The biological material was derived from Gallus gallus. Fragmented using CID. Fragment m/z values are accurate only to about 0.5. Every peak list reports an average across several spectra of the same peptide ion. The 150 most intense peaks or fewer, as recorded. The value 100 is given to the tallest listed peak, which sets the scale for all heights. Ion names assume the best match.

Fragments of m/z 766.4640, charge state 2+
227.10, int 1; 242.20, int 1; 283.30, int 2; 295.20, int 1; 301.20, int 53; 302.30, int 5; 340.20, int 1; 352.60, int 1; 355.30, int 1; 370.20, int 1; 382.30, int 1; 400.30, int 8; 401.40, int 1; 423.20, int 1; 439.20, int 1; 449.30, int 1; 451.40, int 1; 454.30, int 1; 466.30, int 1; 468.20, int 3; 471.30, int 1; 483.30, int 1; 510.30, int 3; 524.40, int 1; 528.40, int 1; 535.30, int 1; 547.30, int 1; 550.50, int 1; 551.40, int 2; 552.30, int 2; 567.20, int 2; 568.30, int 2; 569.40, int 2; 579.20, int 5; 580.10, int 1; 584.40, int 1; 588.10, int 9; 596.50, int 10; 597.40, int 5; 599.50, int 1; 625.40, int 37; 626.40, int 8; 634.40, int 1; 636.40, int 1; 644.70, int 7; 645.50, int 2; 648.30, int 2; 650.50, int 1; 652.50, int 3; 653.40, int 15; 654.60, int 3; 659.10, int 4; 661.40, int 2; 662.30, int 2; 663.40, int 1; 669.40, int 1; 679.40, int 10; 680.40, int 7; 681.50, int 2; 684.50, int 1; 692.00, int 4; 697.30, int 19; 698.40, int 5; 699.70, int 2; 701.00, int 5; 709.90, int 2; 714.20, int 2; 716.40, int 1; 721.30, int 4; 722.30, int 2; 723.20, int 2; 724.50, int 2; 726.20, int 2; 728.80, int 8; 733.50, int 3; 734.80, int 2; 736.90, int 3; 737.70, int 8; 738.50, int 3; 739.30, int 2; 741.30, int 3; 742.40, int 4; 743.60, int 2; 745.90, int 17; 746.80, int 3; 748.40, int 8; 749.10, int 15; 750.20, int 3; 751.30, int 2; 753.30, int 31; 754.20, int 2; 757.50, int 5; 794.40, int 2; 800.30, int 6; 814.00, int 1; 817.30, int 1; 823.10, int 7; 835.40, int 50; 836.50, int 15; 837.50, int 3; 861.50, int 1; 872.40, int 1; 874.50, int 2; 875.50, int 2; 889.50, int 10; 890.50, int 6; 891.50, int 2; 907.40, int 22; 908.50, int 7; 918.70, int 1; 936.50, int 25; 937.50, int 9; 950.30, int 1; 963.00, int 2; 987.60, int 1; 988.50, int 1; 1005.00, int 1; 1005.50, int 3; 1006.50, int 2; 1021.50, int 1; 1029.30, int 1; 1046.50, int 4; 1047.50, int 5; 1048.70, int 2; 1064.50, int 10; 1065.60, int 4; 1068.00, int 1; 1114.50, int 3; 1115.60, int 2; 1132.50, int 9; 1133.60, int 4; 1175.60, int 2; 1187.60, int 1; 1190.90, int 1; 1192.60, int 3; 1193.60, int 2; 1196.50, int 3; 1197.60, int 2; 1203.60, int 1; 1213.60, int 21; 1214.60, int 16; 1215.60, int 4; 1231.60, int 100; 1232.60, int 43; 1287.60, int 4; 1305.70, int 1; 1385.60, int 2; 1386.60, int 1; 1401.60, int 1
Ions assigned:
301.20: y3 +PGK
400.30: y4 +V
625.40: y6 +PQ
835.40: y8 +PL
936.50: y9 +T
1064.50: y10 +Q
1192.60: y11 +Q
653.40: y12²⁺ +L
468.20: b4
697.30: b6 +QT
907.40: b8 +PL
1132.50: b10 +PQ
1231.60: b11 +V
510.30: y5-H2O
721.30: y7-NH3
1046.50: y10-H2O
1047.50: y10-NH3
1287.60: y12-H2O
579.20: b5-NH3
679.40: b6-H2O
889.50: b8-H2O
1114.50: b10-H2O
1213.60: b11-H2O
596.50: b5 or y11²⁺
757.50: precursor-H2O²⁺
401.40: y4 isotope
580.10: b5-NH3 isotope
626.40: y6 isotope
698.40: b6 isotope
722.30: y7-NH3 isotope
836.50: y8 isotope
908.50: b8 isotope
937.50: y9 isotope
1048.70: y10-NH3 isotope
1065.60: y10 isotope
1133.60: b10 isotope
1193.60: y11 isotope
1232.60: b11 isotope
First choice: LLLQQTPLPQVPGK
Reliability: 99%
Calculated monoisotopic mass: 1530.9134 Da
Matched intensity: 63%
Bonds covered: 8 of 13
Protein: Ovostatin (P20740)
Location: 1296-1309
Taxon: Gallus gallus